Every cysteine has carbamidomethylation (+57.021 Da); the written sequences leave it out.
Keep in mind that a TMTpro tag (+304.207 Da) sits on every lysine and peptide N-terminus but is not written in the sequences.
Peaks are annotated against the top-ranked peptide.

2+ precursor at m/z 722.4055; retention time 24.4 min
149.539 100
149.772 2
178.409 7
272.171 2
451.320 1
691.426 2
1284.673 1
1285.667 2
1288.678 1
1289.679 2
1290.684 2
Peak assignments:
| m/z | ion |
|---|---|
| 451.320 | y1 |
Best candidate: MLAEEDK (low)
Measured neutral mass: 1442.796 Da

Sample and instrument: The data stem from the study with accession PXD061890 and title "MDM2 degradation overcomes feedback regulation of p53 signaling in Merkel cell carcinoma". Taxonomy: Homo sapiens. Protein digestion was performed with trypsin. Fragmentation was carried out by HCD, with Orbitrap Fusion Lumos as the instrument.